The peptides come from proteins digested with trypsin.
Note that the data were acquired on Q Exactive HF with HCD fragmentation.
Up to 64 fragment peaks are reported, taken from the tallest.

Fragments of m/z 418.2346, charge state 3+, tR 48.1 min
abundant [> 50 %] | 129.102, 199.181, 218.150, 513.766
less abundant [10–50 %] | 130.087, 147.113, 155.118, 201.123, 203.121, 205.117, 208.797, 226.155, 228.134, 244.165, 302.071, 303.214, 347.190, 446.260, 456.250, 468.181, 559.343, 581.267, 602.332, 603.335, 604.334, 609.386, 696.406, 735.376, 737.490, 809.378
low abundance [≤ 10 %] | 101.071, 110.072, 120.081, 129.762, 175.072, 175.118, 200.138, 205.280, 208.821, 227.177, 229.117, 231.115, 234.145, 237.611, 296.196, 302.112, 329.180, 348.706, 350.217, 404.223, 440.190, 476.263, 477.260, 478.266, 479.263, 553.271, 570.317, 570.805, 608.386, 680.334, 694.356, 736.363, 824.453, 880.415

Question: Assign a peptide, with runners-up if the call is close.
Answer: LIDSQHLVEAK, 0.99

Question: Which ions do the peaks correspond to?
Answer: 147.113 y1, 218.150 y2, 347.190 y3, 446.260 y4, 559.343 y5, 696.406 y6, 348.706 y6(2+), 824.453 y7, 456.250 y8(2+), 513.766 y9(2+), 570.317 y10(2+), 227.177 b2, 694.356 b6, 404.223 b7(2+), 129.102 y1-H2O, 130.087 y1-NH3, 200.138 y2-H2O, 201.123 y2-NH3, 329.180 y3-H2O, 199.181 a2, 350.217 internal-HLV, 468.181 internal-DSQH, 479.263 internal-HLVE, 101.071 imm Q, 110.072 imm H

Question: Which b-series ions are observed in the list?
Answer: b2, b6 and b7.

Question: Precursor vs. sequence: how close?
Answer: The expected m/z is 418.2347, making the error -0.3 ppm.

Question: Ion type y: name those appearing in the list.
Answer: y1, y2, y3, y4, y5, y6, y7, y8, y9 and y10.